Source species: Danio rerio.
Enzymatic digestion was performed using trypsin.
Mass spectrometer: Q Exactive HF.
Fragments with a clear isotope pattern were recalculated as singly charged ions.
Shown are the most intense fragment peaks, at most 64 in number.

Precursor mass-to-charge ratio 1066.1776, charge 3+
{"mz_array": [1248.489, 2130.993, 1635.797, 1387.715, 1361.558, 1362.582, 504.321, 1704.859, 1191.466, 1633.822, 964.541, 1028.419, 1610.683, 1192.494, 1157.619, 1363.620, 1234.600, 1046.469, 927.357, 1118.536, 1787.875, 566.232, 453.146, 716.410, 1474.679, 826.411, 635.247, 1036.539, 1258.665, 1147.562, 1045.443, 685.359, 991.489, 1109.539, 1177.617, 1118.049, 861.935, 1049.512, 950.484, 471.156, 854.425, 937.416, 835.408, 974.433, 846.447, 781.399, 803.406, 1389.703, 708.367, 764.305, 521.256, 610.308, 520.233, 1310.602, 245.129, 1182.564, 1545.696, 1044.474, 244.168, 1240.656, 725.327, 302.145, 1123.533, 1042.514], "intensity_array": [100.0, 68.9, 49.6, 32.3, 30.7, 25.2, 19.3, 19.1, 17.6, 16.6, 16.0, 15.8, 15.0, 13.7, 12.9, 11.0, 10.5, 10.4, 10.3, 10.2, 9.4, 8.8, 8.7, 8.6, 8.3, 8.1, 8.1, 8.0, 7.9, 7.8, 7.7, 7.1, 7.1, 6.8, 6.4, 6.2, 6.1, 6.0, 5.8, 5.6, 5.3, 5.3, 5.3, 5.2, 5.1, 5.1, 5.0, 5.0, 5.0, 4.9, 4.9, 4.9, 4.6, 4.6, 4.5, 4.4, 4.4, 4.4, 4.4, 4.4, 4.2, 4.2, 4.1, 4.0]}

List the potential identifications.
FAVEIRPSGTVTEYTAIIGYTYEDEEDK 0.99

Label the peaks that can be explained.
y10 = 1248.49, b13 = 1387.72, y11 = 1361.56, b16-H2O = 1704.86, y9 = 1191.47, b15-H2O = 1633.82, y8 = 1028.42, b11 = 1157.62, y7 = 927.36, b6 = 716.41, y12 = 1474.68, b15^2 = 826.41, y5 = 635.25, b12 = 1258.67, b13-H2O^2 = 685.36, b16^2 = 861.94, y6 = 764.31, y4 = 520.23, y23-NH3^2 = 1310.60, y13 = 1545.70, b12-H2O = 1240.66